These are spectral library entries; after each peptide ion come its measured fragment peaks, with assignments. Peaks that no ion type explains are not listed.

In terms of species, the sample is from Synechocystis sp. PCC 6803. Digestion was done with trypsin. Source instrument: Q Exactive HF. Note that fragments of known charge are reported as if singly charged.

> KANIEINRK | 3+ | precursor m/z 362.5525
101.108 / 36 [a1] | 102.055 / 589 [E immonium] | 129.102 / 245 [y1-H2O] | 130.086 / 43 [y1-NH3] | 147.113 / 41 [y1] | 182.129 / 34 [b2-H2O]
183.113 / 95 [b2-NH3] | 186.087 / 290 [internal-AN] | 200.139 / 199 [b2] | 228.134 / 78 [internal-NI] | 243.134 / 37 [internal-IE] | 297.155 / 365 [b3-NH3]
299.171 / 54 [internal-ANI] | 303.213 / 65 [y2] | 314.182 / 174 [b3] | 384.235 / 40 [internal-INR] | 399.246 / 31 [y3-H2O] | 399.271 / 119 [a4]
400.230 / 112 [y3-NH3] | 410.239 / 317 [b4-NH3] | 417.256 / 682 [y3] | 427.266 / 253 [b4] | 513.278 / 38 [internal-EINR] | 513.314 / 77 [y4-NH3]
530.340 / 999 [y4] | 539.282 / 136 [b5-NH3] | 556.308 / 90 [b5] | 641.372 / 191 [y5-H2O] | 659.383 / 474 [y5] | 772.466 / 158 [y6]
886.509 / 42 [y7] | 940.519 / 49 [y8-NH3] | 957.546 / 195 [y8]
How sure: almost certain